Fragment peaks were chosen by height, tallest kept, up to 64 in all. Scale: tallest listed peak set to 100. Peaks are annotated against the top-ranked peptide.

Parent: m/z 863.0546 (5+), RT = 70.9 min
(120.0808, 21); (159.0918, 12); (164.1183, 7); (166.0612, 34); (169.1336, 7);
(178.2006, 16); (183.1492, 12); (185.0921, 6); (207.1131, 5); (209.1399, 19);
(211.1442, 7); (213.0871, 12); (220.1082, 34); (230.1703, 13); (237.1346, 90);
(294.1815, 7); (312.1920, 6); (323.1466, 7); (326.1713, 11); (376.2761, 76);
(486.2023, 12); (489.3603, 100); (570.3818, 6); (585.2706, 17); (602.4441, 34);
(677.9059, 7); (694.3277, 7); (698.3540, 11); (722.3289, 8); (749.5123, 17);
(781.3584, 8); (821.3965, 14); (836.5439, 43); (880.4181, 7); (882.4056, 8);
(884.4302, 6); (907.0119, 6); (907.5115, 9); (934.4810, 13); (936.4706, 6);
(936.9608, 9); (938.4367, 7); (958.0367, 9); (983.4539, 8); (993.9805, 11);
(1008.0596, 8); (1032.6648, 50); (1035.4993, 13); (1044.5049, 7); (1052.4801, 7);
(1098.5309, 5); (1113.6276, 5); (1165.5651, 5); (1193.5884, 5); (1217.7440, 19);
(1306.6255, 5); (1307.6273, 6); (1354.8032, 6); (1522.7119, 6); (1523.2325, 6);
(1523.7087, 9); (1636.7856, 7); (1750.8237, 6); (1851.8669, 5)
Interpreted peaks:
120.0808	F immonium
159.0918	W immonium
183.1492	int(PL-CO)
185.0921	int(PD-CO)
209.1399	a2
211.1442	int(PL)
213.0871	int(PD)
230.1703	tag ion
237.1346	b2
294.1815	int(TPL-H2O)
312.1920	int(TPL)
323.1466	int(HGQ)
326.1713	int(PDL)
376.2761	y1
486.2023	int(PDLC[Carbamidomethyl])
489.3603	y2
585.2706	int(PDLC[Carbamidomethyl]V)
602.4441	y3
677.9059	y10++
698.3540	int(PDLC[Carbamidomethyl]VI)
722.3289	b6
749.5123	y4
821.3965	b7
836.5439	y5
907.0119	y15++
907.5115	y15++ 13C
934.4810	b8
1008.0596	y17++
1032.6648	y7
1035.4993	b18-NH3++
1217.7440	y9
1354.8032	y10
Ranking: {"VHPDLC[Carbamidomethyl]VIWVDAHTDINTPLTTSSGNLHGQPVSFLLK[TMT6plex]": "fairly high, 90%"}
Calculated monoisotopic mass: 4310.2361 Da | Error: +0.1 ppm | Bond coverage: 14 of 36 | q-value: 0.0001 | From protein: Arginase-1 (Arg1, Q61176) | Position in protein: 114-150 | Taxon: Mus musculus

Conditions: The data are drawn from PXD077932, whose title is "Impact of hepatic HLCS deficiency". Sampled organism(s): Mus musculus. Experimental condition: run type: fraction series; material: liver; genotype: Hlcs floxed; time: 24 h fasted; tmt mix: eGFP-injected control and iCre-injected Hlcs liver knockout; fraction: 9. Enzyme: trypsin. The fragmentation method was HCD, and the measurements were made on Orbitrap Fusion Lumos.